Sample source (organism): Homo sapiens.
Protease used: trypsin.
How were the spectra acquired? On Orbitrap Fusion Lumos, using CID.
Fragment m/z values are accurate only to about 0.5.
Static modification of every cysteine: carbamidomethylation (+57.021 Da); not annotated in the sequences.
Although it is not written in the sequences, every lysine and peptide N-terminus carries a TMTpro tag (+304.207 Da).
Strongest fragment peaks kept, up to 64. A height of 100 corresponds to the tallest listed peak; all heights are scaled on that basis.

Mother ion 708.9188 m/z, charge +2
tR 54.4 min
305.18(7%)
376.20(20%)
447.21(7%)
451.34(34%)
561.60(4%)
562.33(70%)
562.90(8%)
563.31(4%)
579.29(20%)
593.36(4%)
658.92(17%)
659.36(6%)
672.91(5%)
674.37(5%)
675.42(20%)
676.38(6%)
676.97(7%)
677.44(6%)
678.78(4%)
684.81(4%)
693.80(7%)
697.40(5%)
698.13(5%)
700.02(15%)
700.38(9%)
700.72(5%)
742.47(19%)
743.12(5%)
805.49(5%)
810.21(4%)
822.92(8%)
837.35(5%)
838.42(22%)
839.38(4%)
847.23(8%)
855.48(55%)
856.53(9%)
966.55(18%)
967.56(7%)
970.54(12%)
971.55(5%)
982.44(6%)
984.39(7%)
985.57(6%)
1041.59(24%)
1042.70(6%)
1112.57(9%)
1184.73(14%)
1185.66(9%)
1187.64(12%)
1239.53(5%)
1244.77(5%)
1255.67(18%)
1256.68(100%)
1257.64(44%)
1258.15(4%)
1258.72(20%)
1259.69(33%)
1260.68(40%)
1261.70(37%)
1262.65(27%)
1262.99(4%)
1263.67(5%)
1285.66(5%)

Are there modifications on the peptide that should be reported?
No reportable modification.

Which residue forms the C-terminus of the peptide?
Lysine [K].

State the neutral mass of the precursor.
Using (m/z − 1.00728) × 2, the mass is 1415.823 Da.

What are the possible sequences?
ADALYQK
Certainty: 0.85
Could also be: AADLYQK, 0.10
Two adjacent residues could be the other way round.

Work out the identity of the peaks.
376.20 = b1, 451.34 = y1, 562.33 = b3, 579.29 = y2, 675.42 = b4, 676.38 = b4 iso1, 700.02 = precursor-H2O^2, 742.47 = y3, 838.42 = b5, 839.38 = b5 iso1, 855.48 = y4, 856.53 = y4 iso1, 966.55 = b6, 967.56 = b6 iso1, 1041.59 = y6, 1042.70 = y6 iso1

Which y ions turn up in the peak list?
y1, y2, y3, y4 and y6.